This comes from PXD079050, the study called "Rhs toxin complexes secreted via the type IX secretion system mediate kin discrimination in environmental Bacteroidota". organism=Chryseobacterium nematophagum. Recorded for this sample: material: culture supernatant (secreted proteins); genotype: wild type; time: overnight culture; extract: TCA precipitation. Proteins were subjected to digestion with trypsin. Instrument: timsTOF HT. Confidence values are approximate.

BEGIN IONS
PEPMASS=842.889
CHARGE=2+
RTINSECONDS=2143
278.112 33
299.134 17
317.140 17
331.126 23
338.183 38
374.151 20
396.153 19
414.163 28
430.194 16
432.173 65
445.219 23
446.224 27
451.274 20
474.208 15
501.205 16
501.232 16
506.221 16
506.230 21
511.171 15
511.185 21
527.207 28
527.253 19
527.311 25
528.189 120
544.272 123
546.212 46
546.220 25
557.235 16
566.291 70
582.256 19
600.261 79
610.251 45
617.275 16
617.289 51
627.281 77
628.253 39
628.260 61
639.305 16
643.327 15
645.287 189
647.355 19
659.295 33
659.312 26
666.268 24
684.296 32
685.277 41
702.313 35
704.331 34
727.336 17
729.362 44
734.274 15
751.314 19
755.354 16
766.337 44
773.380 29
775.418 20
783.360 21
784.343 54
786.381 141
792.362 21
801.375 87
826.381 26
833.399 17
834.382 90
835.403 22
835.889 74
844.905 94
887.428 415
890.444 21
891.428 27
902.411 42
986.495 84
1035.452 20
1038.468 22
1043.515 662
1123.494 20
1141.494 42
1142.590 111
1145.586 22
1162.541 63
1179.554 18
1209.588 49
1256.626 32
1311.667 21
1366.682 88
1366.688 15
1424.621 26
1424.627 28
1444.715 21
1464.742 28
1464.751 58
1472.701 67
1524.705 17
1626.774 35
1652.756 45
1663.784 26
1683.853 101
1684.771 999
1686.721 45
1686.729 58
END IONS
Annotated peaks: 1684.77 [precursor+]; 544.27 [y5+]; 834.38 [precursor-NH3++]; 1162.54 [y10-NH3+]; 1141.49 [b9+]; 704.33 [y12++]; 659.30 [y6+]; 278.11 [b2+]; 1424.62 [b12+]; 1123.49 [b9-H2O+]; 751.31 [b6+]; 527.25 [y5-NH3+]; 1179.55 [y10+]; 430.19 [y4-NH3+]; 506.22 [b4+]; 734.27 [b6-NH3+]
Peptide: YNLDMNFKDPADNK - 90%
Mods: none
Elemental formula: C73H109N19O25S
Share of listed intensity explained: 26%
Cleavages seen: 6 of 13
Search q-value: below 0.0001